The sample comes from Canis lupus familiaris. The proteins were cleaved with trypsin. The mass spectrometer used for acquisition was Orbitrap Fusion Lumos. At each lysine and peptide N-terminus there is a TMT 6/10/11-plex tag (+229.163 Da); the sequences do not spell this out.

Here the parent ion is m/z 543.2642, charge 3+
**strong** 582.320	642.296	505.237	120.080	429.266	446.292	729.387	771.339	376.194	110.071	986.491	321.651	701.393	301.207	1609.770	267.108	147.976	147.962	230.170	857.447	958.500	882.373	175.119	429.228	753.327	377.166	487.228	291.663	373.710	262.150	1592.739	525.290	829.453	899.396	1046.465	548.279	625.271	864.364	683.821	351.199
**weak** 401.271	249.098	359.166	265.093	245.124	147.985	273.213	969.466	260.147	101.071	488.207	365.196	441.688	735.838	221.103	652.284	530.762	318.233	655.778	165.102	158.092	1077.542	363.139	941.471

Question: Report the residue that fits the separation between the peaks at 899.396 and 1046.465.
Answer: Observed 147.069, residue mass 147.068, matched to phenylalanine (F).

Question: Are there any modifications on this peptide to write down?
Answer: Yes, the following: oxidation on H3.

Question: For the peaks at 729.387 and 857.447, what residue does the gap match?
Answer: Delta = 128.060; match: glutamine (Q) (residue mass 128.059).

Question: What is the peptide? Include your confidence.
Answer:
  AQH(ox)FQEHENSR [0.90]

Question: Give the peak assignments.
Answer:
101.071 → Imm-Q
110.071 → Imm-H
120.080 → Imm-F
158.092 → y1-NH3
175.119 → y1
230.170 → whole tag
245.124 → y2-NH3
249.098 → EH-H2O internal
262.150 → y2
267.108 → EH internal
273.213 → a1
291.663 → b3²⁺
301.207 → b1
321.651 → y5²⁺
359.166 → y3-NH3
365.196 → b4²⁺
376.194 → y3
377.166 → y6-H2O²⁺
401.271 → a2
429.228 → b5²⁺
429.266 → b2
441.688 → y7-NH3²⁺
487.228 → y4-H2O
488.207 → y4-NH3
505.237 → y4
582.320 → b3
625.271 → y5-NH3
642.296 → y5
655.778 → y10-NH3²⁺
683.821 → b9²⁺
701.393 → a4
729.387 → b4
753.327 → y6-H2O
771.339 → y6
829.453 → a5
857.447 → b5
882.373 → y7-NH3
899.396 → y7
958.500 → a6
969.466 → b6-NH3
986.491 → b6
1046.465 → y8

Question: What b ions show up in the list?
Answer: b1, b2, b3, b4, b5, b6 and b9.

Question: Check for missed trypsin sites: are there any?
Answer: The peptide contains none.

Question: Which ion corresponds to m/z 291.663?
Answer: The ion at m/z 291.663 is b3²⁺, corresponding to the first 3 residues (AQH), charge 2+.

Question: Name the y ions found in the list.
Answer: y1, y2, y3, y4, y5, y6, y7 and y8.